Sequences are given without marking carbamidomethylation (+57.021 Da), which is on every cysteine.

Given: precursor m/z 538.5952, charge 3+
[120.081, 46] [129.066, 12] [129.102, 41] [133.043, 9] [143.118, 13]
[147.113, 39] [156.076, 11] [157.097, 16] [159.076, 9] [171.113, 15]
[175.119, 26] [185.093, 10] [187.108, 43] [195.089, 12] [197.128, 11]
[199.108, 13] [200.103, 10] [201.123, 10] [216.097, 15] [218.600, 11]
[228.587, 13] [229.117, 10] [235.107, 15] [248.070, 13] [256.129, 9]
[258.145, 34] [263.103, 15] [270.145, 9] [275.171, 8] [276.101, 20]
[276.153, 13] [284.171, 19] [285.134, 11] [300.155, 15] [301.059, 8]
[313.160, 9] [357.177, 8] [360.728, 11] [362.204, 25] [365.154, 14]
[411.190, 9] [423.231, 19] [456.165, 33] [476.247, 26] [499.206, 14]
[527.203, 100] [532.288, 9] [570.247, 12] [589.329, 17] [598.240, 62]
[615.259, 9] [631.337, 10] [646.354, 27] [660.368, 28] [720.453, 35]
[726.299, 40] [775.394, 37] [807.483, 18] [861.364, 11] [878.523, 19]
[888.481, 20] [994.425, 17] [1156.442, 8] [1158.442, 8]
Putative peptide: HGTCAAQLDALNSQK
ID confidence: very strong
Could also be: nothing close
Modified residues: only the fixed ones
Theoretical neutral mass: 1612.7628 Da
Cleavages seen: 12 of 14
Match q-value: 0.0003
Residues whose order the peaks leave open: H1-G2, T3-C4
Interpreted peaks: 147.113 = y1, 275.171 = y2, 362.204 = y3, 476.247 = y4, 589.329 = y5, 660.368 = y6, 775.394 = y7, 888.481 = y8, 195.089 = b2, 456.165 = b4, 228.587 = b4 2+, 527.203 = b5, 598.240 = b6, 726.299 = b7, 129.102 = y1-H2O, 258.145 = y2-NH3, 411.190 = b8-H2O 2+, 499.206 = a5, 570.247 = a6, 159.076 = int. GT, 200.103 = int. AQ, 201.123 = int. LD-CO, 216.097 = int. SQ, 229.117 = int. LD, 300.155 = int. LDA, 357.177 = int. QLD, 133.043 = imm. C(cam)

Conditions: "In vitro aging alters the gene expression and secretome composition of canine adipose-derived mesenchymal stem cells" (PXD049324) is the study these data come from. The origin of the sample is Canis lupus familiaris. Experimental condition: strain: adipose-derived mesenchymal stem cells; material: secretome (conditioned culture medium); health: healthy donor; medium: serum-free DMEM low glucose, 48 h; extract: TCA/deoxycholate protein precipitation, trypsin digest. enzyme=trypsin. MS/MS acquired on Q Exactive Plus.